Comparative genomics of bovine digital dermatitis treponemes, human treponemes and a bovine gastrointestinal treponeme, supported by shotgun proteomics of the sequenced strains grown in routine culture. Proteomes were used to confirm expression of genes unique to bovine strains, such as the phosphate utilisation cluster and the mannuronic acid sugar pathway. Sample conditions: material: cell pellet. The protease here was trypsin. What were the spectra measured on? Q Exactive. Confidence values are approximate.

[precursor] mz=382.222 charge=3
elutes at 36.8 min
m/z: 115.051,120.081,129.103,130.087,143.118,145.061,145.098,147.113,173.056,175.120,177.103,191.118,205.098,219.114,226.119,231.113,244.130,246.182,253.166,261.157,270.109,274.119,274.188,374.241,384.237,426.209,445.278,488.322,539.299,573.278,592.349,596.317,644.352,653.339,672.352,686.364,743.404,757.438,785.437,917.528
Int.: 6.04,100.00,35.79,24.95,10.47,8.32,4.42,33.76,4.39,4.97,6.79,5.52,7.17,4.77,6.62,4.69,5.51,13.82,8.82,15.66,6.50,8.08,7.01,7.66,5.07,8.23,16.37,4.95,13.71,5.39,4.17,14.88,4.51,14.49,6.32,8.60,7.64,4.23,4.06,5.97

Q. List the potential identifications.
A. GGIRPGDFVVK
Confidence: secure

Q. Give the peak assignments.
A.
ion	m/z
b2	115.051
immonium F	120.081
y1-H2O	129.103
y1-NH3	130.087
int GD-CO	145.061
y1	147.113
int GD	173.056
y2	246.182
int PGD	270.109
b4	384.237
int RPGD	426.209
b7	653.339
y7-H2O	743.404
y8	917.528

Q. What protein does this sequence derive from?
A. Peptidase Do (HMPREF9195_00535, A0AA87NSB3, Treponema medium), residues 343 to 353.

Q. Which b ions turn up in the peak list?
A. b2, b4 and b7.

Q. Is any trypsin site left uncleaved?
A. There are none.

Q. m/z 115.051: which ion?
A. The peak at m/z 115.051 belongs to b2, i.e. the first 2 residues (GG), charge 1+.